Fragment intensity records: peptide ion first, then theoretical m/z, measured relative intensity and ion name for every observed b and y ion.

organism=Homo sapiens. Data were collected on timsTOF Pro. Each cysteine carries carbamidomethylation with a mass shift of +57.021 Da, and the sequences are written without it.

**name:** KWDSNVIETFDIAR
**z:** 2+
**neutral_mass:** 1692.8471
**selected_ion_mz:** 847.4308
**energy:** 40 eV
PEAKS
1) 359.240[84] = y3
2) 430.208[100] = b3
3) 631.283[56] = b5
4) 722.383[13] = y6
5) 730.352[82] = b6
6) 843.436[50] = b7
7) 851.426[83] = y7
8) 964.510[70] = y8
9) 1063.578[49] = y9
10) 1335.622[70] = b11
11) 1379.680[39] = y12
12) 1565.759[23] = y13
//

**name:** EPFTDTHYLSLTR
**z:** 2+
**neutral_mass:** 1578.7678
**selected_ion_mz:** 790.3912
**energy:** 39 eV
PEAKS
1) 389.251[71] = y3
2) 476.283[72] = y4
3) 589.367[87] = y5
4) 590.246[54] = b5
5) 691.293[12] = b6
6) 752.430[100] = y6
7) 889.489[52] = y7
8) 990.537[47] = y8
9) 991.416[25] = b8
10) 1104.500[41] = b9
11) 1105.564[55] = y9
12) 1206.611[59] = y10
13) 1353.680[36] = y11
//

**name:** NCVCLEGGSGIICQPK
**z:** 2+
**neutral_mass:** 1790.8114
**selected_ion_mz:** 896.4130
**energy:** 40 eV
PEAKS
1) 244.166[13] = y2
2) 275.081[28] = b2
3) 372.224[22] = y3
4) 374.149[58] = b3
5) 532.255[55] = y4
6) 534.180[41] = b4
7) 645.339[49] = y5
8) 647.264[32] = b5
9) 758.423[20] = y6
10) 776.307[46] = b6
11) 815.444[43] = y7
12) 833.328[13] = b7
13) 890.349[16] = b8
14) 902.476[26] = y8
15) 959.498[53] = y9
16) 977.382[15] = b9
17) 1016.519[100] = y10
18) 1034.403[14] = b10
19) 1145.562[59] = y11
20) 1147.487[14] = b11
21) 1258.646[27] = y12
22) 1260.571[5] = b12
23) 1418.677[29] = y13
24) 1420.602[5] = b13
25) 1517.745[16] = y14
26) 1548.660[3] = b14
//

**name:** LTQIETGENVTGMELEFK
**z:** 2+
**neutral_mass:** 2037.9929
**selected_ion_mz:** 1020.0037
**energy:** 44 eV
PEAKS
1) 343.198[86] = b3
2) 456.282[58] = b4
3) 665.350[92] = y5
4) 686.372[20] = b6
5) 853.412[100] = y7
6) 872.436[45] = b8
7) 954.460[72] = y8
8) 986.479[50] = b9
9) 1085.547[79] = b10
10) 1167.571[42] = y10
11) 1243.616[88] = b12
12) 1454.683[65] = y13
13) 1503.700[22] = b14
//